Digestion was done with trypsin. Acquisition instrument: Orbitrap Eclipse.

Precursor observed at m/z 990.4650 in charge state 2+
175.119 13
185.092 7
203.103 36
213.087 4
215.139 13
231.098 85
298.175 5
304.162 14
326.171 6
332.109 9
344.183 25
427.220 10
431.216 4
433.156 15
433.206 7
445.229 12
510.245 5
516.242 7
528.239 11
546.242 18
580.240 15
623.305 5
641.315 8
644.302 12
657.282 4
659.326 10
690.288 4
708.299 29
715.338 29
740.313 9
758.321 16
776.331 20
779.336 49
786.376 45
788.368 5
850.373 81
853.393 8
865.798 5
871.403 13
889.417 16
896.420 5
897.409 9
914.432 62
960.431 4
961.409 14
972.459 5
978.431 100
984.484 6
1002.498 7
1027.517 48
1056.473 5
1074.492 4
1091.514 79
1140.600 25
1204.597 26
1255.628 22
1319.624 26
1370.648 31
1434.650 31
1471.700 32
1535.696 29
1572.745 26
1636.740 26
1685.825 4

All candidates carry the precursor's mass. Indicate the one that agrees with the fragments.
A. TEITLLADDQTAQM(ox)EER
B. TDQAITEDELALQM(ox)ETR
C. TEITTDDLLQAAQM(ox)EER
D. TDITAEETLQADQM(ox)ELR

Best fit: C
b and y ions with a match: 11 for A, 1 for B, 20 for C and 2 for D.

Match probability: 99%
Fragment matches:
175.119: y1
203.103: a2
213.087: b2-H2O
215.139: IT internal
231.098: b2
304.162: y2
326.171: b3-H2O
332.109: TDD internal
344.183: b3
427.220: b4-H2O
431.216: ITTD internal
433.156: TTDD internal
433.206: y3
445.229: b4
516.242: y4-CH4SO
580.240: y4
644.302: y5-CH4SO
690.288: y5-H2O
708.299: y5
715.338: y6-CH4SO
758.321: b7-H2O
776.331: b7
779.336: y6
786.376: y7-CH4SO
850.373: y7
871.403: b8-H2O
889.417: b8
914.432: y8-CH4SO
961.409: y8-NH3
978.431: y8
984.484: b9-H2O
1002.498: b9
1027.517: y9-CH4SO
1074.492: y9-NH3
1091.514: y9
1140.600: y10-CH4SO
1204.597: y10
1255.628: y11-CH4SO
1319.624: y11
1370.648: y12-CH4SO
1434.650: y12
1471.700: y13-CH4SO
1535.696: y13
1572.745: y14-CH4SO
1636.740: y14
1685.825: y15-CH4SO